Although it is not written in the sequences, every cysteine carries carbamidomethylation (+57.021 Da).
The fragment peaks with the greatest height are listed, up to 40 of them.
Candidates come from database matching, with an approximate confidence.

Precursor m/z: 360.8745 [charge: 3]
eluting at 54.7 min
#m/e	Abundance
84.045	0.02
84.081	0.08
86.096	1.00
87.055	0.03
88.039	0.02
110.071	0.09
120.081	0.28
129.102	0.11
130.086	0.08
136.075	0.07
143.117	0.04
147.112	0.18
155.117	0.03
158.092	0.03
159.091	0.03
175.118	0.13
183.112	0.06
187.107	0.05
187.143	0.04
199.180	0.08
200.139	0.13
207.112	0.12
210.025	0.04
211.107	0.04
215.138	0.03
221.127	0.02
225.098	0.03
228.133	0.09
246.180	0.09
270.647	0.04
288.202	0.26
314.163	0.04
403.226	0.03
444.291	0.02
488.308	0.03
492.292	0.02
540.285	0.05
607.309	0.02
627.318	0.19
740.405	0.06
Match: ILNISHDLR
Certainty: 0.85
Alternatives: -
Elemental formula: C47H81N15O14
Monoisotopic mass: 1079.6087 Da
Explained intensity: 61%
Backbone bonds with an ion: 6 of 8
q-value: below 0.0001
Observed mass: 1079.602 Da
Peaks accounted for:
* 86.096 = Imm-L/I
* 87.055 = Imm-N
* 88.039 = Imm-D
* 110.071 = Imm-H
* 158.092 = y_1-NH3+
* 175.118 = y_1+
* 199.180 = a_2+
* 200.139 = int LN-CO
* 225.098 = int SH
* 228.133 = int LN
* 270.647 = y_4++
* 288.202 = y_2+
* 314.163 = y_5++
* 403.226 = y_3+
* 540.285 = y_4+
* 627.318 = y_5+
* 740.405 = y_6+

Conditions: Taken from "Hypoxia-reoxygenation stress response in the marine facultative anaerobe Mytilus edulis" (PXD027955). The biological material was derived from Mytilus edulis. Sample conditions: material: digestive gland mitochondria; extract: phosphoprotein enrichment; treatment: normoxic control. The proteins underwent trypsin digestion. The instrument was Q Exactive.